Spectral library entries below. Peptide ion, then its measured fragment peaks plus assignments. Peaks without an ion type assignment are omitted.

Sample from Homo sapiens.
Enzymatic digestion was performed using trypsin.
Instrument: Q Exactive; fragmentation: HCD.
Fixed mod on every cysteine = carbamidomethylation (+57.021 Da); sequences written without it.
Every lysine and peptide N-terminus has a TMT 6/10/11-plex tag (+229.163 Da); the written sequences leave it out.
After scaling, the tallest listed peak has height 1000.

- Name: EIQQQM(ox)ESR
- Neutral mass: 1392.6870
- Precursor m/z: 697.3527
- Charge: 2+
ProductMz  Rel. Int.  label
101.071    55         imm Q
112.087    25         imm R-NH3
158.092    55         y1-NH3
175.118    128        y1
230.169    125        cleaved tag
245.124    66         y2-NH3
262.150    211        y2
331.217    89         a1
359.212    183        b1
391.192    19         y3
444.301    25         a2
472.297    153        b2
474.229    12         y4-CH4SO
600.355    145        b3
665.351    1000       prec-CH4SO 2+
700.415    17         a4
728.413    104        b4
730.345    22         y6-CH4SO
828.475    58         a5
856.470    77         b5
858.404    43         y7-CH4SO
939.505    58         b6-CH4SO
971.488    94         y8-CH4SO
1068.547   48         b7-CH4SO
Confidence: 99%